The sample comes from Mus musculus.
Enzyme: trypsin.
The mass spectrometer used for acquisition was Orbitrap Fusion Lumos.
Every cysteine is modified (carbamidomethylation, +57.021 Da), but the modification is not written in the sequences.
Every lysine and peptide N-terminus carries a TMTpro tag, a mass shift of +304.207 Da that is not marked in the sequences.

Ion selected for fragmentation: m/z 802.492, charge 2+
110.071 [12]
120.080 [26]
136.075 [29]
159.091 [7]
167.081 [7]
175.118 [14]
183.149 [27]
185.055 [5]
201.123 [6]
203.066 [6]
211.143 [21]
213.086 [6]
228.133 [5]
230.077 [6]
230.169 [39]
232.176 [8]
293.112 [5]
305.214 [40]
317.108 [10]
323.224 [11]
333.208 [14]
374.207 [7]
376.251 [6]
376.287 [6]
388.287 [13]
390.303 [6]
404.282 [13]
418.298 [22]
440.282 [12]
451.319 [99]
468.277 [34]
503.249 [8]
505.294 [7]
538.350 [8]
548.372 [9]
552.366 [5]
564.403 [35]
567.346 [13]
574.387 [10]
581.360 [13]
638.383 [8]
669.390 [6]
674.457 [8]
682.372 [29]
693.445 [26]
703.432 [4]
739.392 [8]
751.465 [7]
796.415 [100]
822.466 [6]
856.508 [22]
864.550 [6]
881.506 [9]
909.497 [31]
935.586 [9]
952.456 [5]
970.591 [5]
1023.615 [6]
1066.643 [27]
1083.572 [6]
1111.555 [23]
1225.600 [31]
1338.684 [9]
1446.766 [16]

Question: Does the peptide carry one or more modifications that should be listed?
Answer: Negative.

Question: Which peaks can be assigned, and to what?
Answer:
| m/z | ion |
|---|---|
| 451.32 | y1 +K |
| 538.35 | y2 +S |
| 669.39 | y3 +M |
| 1023.62 | y7 |
| 468.28 | b1 +Y |
| 581.36 | b2 +L |
| 638.38 | b3 +G |
| 751.47 | b4 +L |
| 864.55 | b5 +L |
| 935.59 | b6 +A |
| 440.28 | a1 |
| 136.08 | imm Y |
| 305.21 | cleaved tag |

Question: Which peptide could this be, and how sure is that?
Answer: YLGLLAMSK (confidence 99%)

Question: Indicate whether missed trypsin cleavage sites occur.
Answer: It has none.

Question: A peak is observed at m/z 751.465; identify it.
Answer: It is b4 at m/z 751.465: the first 4 residues (YLGL), charge 1+.